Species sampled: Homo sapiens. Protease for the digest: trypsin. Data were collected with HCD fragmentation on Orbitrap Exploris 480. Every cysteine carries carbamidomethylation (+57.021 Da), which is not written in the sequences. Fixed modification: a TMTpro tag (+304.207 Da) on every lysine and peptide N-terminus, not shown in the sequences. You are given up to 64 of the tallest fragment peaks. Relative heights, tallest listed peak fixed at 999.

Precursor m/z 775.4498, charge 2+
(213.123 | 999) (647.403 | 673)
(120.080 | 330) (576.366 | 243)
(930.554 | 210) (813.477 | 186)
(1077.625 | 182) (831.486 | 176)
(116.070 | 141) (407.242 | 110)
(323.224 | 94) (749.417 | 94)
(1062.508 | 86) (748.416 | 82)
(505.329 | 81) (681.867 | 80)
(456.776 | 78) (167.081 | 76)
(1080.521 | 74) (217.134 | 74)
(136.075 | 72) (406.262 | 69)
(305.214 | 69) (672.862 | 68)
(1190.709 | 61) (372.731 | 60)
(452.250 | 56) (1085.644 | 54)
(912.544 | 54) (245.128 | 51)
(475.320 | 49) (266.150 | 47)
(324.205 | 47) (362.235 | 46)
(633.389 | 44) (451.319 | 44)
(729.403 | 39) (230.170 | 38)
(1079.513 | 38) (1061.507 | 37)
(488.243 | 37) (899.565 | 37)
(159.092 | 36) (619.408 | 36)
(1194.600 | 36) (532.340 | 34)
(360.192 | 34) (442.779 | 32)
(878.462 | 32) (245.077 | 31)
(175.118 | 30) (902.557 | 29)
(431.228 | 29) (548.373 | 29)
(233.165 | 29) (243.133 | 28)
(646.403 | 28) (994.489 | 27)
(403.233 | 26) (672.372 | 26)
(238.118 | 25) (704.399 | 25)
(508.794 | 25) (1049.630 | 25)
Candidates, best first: {"TVAAPSVFIFPP": "99%"}
PTMs: only the fixed ones
Formula: C70[13C]7H117N13[15N]2O18
Calculated monoisotopic mass: 1548.8877 Da
Error: -1.7 ppm
Intensity explained: 65%
Bonds covered: 10 of 11
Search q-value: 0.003
Observed mass: 1548.885 Da
Termini: one end was not made by the enzyme
What each peak is:
(213.123 | 999)(y2+) (647.403 | 673)(b4+)
(120.080 | 330)(immonium F) (576.366 | 243)(b3+)
(930.554 | 210)(b7+) (813.477 | 186)(b6-H2O+)
(1077.625 | 182)(b8+) (831.486 | 176)(b6+)
(116.070 | 141)(y1+) (407.242 | 110)(n/a)
(323.224 | 94)(n/a) (749.417 | 94)(n/a)
(1062.508 | 86)(n/a) (748.416 | 82)(n/a)
(505.329 | 81)(b2+) (681.867 | 80)(n/a)
(456.776 | 78)(n/a) (167.081 | 76)(n/a)
(1080.521 | 74)(n/a) (217.134 | 74)(internal FP-CO)
(136.075 | 72)(n/a) (406.262 | 69)(b1+)
(305.214 | 69)(whole tag) (672.862 | 68)(n/a)
(1190.709 | 61)(b9+) (372.731 | 60)(n/a)
(452.250 | 56)(n/a) (1085.644 | 54)(n/a)
(912.544 | 54)(b7-H2O+) (245.128 | 51)(internal FP)
(475.320 | 49)(n/a) (266.150 | 47)(n/a)
(324.205 | 47)(n/a) (362.235 | 46)(n/a)
(633.389 | 44)(n/a) (451.319 | 44)(n/a)
(729.403 | 39)(n/a) (230.170 | 38)(n/a)
(1079.513 | 38)(n/a) (1061.507 | 37)(n/a)
(488.243 | 37)(n/a) (899.565 | 37)(n/a)
(159.092 | 36)(n/a) (619.408 | 36)(a4+)
(1194.600 | 36)(n/a) (532.340 | 34)(n/a)
(360.192 | 34)(y3+) (442.779 | 32)(n/a)
(878.462 | 32)(n/a) (245.077 | 31)(n/a)
(175.118 | 30)(n/a) (902.557 | 29)(a7+)
(431.228 | 29)(internal PSVF) (548.373 | 29)(a3+)
(233.165 | 29)(n/a) (243.133 | 28)(n/a)
(646.403 | 28)(n/a) (994.489 | 27)(n/a)
(403.233 | 26)(n/a) (672.372 | 26)(n/a)
(238.118 | 25)(n/a) (704.399 | 25)(n/a)
(508.794 | 25)(n/a) (1049.630 | 25)(a8+)